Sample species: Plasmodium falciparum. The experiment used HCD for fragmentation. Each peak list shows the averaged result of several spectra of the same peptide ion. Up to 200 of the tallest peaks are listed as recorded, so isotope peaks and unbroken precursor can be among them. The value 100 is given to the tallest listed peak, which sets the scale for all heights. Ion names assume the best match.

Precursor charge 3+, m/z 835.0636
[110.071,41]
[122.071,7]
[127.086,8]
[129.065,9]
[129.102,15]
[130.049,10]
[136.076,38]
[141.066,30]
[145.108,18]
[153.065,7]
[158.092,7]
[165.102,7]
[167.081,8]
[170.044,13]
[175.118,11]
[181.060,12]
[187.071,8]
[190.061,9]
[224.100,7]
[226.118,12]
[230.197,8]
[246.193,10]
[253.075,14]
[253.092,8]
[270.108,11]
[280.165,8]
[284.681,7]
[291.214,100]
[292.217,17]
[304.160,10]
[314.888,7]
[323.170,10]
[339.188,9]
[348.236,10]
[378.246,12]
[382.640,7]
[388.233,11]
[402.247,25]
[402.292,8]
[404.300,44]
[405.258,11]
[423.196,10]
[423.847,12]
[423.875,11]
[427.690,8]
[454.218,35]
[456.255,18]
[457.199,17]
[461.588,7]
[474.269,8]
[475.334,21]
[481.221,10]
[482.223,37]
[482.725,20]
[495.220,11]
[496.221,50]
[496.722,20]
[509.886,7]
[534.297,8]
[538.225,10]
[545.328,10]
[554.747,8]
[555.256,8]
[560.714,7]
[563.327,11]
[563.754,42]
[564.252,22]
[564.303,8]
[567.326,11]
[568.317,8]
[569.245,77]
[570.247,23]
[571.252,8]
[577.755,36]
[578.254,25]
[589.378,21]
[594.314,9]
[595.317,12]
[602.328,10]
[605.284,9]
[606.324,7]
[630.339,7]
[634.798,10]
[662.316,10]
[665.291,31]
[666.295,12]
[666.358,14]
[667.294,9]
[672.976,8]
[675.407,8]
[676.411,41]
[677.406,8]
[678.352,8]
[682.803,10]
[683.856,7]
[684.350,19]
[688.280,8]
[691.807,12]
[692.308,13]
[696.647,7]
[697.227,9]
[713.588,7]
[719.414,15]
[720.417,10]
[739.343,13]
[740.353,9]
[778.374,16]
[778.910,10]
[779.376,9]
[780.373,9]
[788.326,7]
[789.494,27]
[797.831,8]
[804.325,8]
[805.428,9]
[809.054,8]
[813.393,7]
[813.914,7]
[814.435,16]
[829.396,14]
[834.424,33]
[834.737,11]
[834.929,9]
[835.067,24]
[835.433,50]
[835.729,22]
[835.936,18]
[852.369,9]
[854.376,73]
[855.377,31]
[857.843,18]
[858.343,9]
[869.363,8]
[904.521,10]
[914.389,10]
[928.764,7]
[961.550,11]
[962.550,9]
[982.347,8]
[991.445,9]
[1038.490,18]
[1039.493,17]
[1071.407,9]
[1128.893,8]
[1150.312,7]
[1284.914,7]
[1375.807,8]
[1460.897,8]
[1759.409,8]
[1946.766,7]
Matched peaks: {"291.21": "y1", "404.30": "y2", "475.33": "y3", "589.38": "y4", "676.41": "y5", "789.49": "y6", "904.52": "y7", "961.55": "y8", "339.19": "b2", "454.22": "b3", "569.25": "b4", "739.34": "b6", "854.38": "b7", "427.69": "b7(2+)", "991.45": "b8", "496.22": "b8(2+)", "577.76": "b9(2+)", "691.81": "b11(2+)", "857.84": "b14(2+)", "914.39": "b15(2+)", "682.80": "b11-18(2+)", "829.40": "precursor-17(3+)", "835.07": "precursor(3+)", "253.09": "int(HD)", "423.20": "int(LGDH)", "110.07": "imm H", "136.08": "imm Y", "145.11": "whole tag", "292.22": "y1 isotope", "496.72": "b8(2+) isotope", "570.25": "b4 isotope", "571.25": "b4 2nd isotope", "578.25": "b9(2+) isotope", "677.41": "y5 isotope", "692.31": "b11(2+) isotope", "740.35": "b6 isotope", "855.38": "b7 isotope", "858.34": "b14(2+) isotope", "962.55": "y8 isotope"}
Rank 1: [iTRAQ4plex]-GHDDLGDHYLDC[Carbamidomethyl]GDLSNALK[iTRAQ4plex] [firm, 99%]
Chemical formula: C100[13C]6H163N29[15N]2O37S | Explained intensity: 42% | Residues whose order the peaks leave open: G1-H2, L5-G6, L10-D11